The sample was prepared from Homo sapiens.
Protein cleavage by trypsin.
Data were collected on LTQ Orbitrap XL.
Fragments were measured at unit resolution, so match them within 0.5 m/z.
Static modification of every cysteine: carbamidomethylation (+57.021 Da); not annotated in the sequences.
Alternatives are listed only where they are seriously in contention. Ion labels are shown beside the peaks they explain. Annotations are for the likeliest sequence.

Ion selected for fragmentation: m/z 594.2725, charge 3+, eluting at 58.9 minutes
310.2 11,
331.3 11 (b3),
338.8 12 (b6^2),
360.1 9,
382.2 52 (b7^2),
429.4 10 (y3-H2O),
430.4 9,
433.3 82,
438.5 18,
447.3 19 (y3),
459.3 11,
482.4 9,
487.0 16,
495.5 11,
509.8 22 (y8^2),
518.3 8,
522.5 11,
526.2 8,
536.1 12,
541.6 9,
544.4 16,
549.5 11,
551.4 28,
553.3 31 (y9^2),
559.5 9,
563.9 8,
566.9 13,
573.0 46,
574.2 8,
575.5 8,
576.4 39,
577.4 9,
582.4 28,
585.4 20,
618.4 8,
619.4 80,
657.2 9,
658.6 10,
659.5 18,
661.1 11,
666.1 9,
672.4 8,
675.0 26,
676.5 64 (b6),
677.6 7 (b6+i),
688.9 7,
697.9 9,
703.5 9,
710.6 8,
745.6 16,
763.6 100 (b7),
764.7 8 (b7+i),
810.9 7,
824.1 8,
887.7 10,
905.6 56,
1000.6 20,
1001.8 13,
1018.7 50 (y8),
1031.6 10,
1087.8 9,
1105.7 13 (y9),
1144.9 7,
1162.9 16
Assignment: RSSSEESENAEKWNK, 60% / none of these, 40%
Observed mass: 1779.796 Da